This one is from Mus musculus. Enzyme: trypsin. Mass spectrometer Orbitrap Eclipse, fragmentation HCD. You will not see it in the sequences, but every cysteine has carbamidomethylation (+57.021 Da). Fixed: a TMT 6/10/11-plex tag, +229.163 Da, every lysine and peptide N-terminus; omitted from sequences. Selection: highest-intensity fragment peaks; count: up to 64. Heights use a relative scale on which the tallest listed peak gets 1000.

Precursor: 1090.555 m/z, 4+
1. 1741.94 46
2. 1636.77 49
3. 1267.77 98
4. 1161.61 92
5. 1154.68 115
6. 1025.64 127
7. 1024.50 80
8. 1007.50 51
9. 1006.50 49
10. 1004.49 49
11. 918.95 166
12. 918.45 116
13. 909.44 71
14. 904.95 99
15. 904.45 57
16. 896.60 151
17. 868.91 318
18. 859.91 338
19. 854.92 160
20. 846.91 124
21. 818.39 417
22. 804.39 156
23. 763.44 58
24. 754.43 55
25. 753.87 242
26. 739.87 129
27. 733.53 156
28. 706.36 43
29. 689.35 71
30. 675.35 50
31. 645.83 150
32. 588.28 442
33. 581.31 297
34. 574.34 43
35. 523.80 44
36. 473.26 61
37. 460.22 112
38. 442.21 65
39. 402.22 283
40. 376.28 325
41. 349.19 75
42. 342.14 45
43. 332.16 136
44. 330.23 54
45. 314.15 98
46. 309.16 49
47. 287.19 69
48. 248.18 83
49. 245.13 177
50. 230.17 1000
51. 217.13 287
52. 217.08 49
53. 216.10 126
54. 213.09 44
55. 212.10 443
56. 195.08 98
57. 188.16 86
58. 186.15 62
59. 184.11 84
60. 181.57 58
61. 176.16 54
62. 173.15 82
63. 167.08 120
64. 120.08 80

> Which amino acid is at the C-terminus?
It is lysine (K).

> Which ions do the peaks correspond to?
376.28 [y1], 733.53 [y2], 896.60 [y3], 1025.64 [y4], 1154.68 [y5], 1267.77 [y6], 287.19 [b1], 402.22 [b2], 473.26 [b3], 588.28 [b4], 523.80 [b6^2+], 1161.61 [b7], 581.31 [b7^2+], 645.83 [b8^2+], 689.35 [b9^2+], 753.87 [b10^2+], 818.39 [b11^2+], 868.91 [b12^2+], 918.45 [b13^2+], 754.43 [y8-17^2+], 859.91 [b12-18^2+], 909.44 [b13-18^2+], 184.11 [PN-28 internal], 212.10 [PN internal], 216.10 [SQ internal], 217.08 [DT internal], 217.13 [PF-28 internal], 245.13 [PF internal], 309.16 [PNP internal], 314.15 [PFS-18 internal], 332.16 [PFS internal], 460.22 [PFSQ internal], 574.34 [DTK internal], 120.08 [Imm-F], 230.17 [intact tag], 918.95 [b13^2+ isotope]

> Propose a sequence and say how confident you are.
GDADTKDESEETVPNPFSQLTDQELEEYKK
Chance of being right: 0.99
Next best: none

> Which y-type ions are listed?
y1, y2, y3, y4, y5 and y6.

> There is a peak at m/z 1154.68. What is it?
The peak at m/z 1154.68 is y5: the last 5 residues (EEYKK), charge 1+.

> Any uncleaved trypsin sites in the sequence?
Count: 2. Location: after K6 and K29.

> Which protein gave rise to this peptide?
Beta-adducin (Add2, Q9QYB8), residues 541 to 570.